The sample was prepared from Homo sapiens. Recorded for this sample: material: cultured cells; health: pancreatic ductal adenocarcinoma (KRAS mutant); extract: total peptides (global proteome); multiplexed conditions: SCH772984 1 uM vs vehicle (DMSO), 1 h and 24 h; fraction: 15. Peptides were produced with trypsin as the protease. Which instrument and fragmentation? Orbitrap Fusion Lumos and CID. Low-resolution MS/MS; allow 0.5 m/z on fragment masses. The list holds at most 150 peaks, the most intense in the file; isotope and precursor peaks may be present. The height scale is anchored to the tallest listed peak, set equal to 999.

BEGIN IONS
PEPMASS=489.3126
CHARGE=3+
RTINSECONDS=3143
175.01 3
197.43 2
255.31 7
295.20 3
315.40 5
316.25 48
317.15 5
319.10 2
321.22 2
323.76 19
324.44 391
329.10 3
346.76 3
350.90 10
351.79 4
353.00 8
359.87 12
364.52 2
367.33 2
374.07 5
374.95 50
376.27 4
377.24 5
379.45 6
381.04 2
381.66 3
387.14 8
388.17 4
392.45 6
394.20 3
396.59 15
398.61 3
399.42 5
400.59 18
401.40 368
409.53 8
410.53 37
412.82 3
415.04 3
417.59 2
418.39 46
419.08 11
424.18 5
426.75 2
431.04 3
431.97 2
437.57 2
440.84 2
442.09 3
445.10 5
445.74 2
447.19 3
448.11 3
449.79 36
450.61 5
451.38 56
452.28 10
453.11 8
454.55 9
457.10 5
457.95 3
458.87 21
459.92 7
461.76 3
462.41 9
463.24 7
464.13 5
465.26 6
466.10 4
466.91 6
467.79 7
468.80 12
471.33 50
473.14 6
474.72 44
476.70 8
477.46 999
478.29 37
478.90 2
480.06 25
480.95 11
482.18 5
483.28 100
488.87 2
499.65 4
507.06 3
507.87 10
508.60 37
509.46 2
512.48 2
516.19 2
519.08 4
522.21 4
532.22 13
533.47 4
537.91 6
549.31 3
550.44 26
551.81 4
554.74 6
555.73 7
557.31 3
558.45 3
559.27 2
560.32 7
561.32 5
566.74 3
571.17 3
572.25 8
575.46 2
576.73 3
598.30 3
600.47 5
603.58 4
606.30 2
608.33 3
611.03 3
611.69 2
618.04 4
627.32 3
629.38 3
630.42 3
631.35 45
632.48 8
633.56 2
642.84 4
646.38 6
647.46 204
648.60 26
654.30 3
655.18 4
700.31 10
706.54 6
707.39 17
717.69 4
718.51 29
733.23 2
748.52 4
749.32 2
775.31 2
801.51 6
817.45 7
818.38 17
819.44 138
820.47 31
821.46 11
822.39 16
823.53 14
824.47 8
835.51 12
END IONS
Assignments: y1 +K[TMTpro] 451.38 | y2 +V 550.44 | y3 +P 647.46 | y3²⁺ 324.44 | y4²⁺ +T 374.95 | y5²⁺ +S 418.39 | b3 +[TMTpro]-NIV 631.35 | b4 +S 718.51 | b5 +T 819.44 | b5²⁺ 410.53 | b5-H2O²⁺ 401.40 | b6-H2O²⁺ 449.79 | precursor-H2O³⁺ 483.28 | y1 13C 452.28 | b3 13C 632.48 | y3 13C 648.60 | b5 13C 820.47
Shortlist:
  [TMTpro]-NIVSTPVK[TMTpro] (0.99)
Modified residues: a TMTpro tag on the N-terminus and a TMTpro tag on K8
Elemental formula: C54[13C]14H118N12[15N]4O18
Share of listed intensity explained: 45%
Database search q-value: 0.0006
Taxon: Homo sapiens